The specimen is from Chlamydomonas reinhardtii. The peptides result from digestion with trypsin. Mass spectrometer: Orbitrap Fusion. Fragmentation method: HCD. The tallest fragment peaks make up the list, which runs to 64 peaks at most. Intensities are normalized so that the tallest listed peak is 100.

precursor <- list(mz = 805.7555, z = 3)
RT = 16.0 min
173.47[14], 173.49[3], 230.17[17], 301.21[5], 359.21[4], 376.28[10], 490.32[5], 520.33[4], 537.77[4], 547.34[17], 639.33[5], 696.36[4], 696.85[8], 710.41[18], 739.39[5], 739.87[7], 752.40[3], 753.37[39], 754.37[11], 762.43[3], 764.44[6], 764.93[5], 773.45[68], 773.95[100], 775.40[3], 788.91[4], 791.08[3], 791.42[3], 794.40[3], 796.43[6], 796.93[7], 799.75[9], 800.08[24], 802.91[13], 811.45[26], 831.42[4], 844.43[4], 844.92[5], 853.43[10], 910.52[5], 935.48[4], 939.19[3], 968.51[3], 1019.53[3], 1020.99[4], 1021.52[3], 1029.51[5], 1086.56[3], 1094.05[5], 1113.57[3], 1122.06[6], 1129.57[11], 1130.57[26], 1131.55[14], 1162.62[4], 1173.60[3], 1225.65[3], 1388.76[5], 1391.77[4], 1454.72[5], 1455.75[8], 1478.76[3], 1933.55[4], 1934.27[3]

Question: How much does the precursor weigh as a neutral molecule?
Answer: 2414.245 Da [(m/z − 1.00728) × 3].

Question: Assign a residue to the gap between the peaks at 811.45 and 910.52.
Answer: Peak-to-peak difference 99.07; matches valine (V), residue mass 99.07.

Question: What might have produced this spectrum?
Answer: [TMT6plex]-EYRPVC[Carbamidomethyl]GVSNNVTYGNK[TMT6plex]
Assignment confidence: 0.99

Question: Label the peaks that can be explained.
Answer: 230.17 = cleaved tag, 359.21 = b1, 376.28 = y1, 490.32 = y2, 537.77 = b7-NH3(2+), 547.34 = y3, 639.33 = b9(2+), 696.36 = b10(2+), 710.41 = y4, 753.37 = b11(2+), 794.40 = b12-NH3(2+), 799.75 = precursor-H2O(3+), 800.08 = precursor-NH3(3+), 802.91 = b12(2+), 811.45 = y5, 844.43 = b13-H2O(2+), 844.92 = b13-NH3(2+), 853.43 = b13(2+), 910.52 = y6, 1173.60 = b8-NH3, 1225.65 = y9

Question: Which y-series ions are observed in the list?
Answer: y1, y2, y3, y4, y5, y6 and y9.

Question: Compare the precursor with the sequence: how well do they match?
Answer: +1.2 ppm, based on a calculated m/z of 805.7546.

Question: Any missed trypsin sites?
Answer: The peptide contains none.

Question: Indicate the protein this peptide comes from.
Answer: Kazal-like domain-containing protein (CHLRE_14g632450v5, A0A2K3CYT0), residues 767 to 783.